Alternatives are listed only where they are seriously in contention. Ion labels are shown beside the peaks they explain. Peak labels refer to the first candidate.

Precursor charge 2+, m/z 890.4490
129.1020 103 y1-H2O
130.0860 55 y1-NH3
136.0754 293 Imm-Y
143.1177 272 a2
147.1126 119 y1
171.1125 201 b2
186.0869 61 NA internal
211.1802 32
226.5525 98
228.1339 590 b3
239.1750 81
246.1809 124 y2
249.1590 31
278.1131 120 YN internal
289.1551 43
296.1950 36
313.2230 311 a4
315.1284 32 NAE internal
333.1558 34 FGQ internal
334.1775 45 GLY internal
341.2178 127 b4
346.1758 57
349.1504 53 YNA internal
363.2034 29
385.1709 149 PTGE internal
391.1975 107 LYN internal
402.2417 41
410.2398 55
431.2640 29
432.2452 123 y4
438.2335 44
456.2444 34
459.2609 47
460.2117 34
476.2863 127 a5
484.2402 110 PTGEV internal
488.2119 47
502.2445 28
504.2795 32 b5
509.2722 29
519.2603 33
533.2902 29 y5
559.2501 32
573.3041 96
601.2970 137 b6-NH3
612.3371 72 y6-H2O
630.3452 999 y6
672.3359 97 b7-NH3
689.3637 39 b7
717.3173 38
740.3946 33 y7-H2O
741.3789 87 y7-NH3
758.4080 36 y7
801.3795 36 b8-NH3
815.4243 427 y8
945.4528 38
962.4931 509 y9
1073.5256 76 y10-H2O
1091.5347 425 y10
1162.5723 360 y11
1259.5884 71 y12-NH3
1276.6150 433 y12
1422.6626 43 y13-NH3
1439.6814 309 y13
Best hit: GLGLYNAEFGQPTGEVK 99%
Modified residues: none; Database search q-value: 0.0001; Protein: Na+/H+ antiporter (Ferpe_1143, H9UCK1); Residues: 229-245; Species: Fervidobacterium pennivorans; Order not fixed by the main ion series: G1-L2, G14-E15

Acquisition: The sample material stems from Fervidobacterium pennivorans DSM 9078. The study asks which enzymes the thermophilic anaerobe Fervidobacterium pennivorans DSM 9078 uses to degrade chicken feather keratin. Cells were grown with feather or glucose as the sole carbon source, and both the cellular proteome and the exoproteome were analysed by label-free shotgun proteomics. Proteins were subjected to digestion with trypsin. The mass spectrometer used for acquisition was Orbitrap Exploris 480.